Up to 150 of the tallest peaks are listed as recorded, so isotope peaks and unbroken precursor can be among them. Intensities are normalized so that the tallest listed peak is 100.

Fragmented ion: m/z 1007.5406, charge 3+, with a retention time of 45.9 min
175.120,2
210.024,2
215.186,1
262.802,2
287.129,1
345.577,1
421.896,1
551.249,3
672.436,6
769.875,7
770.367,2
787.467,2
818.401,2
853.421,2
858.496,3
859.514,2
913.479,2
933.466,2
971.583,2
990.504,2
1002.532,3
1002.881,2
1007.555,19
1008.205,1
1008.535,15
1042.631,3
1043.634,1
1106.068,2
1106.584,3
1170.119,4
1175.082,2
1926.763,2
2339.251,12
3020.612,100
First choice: [-17.0265]-QLNETIKDDNRVEPVMLAIADGLTLLR, 0.90
Calculated mass: 3019.6012 Da | Mass error: -0.4 ppm | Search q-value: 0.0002 | Source protein: CatecholO-methyltransferase domain containing protein 1, putative (ACA1_278110, L8H6V4) | Taxon: Acanthamoeba castellanii | Observed mass: 3019.600 Da | Stretches of unproven order: Q1-I6, D8-E13, V15-M16, G22-L26
Peak labels: prec 3020.612 | y21 2339.251 | b13++ 769.875 | y6 672.436 | y21++ 1170.119 | y8 858.496 | y10 1042.631 | b5-H2O 551.249 | b21++ 1175.082 | y9 971.583 | y7 787.467 | b16++ 933.466 | y20++ 1106.068 | y1 175.120 | b14++ 818.401 | y10 M+1 1043.634

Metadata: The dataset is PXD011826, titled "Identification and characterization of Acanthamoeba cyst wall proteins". The sample derives from Acanthamoeba castellanii str. Neff. Sample details: strain: Neff; material: purified mature cyst walls. The peptides result from digestion with trypsin.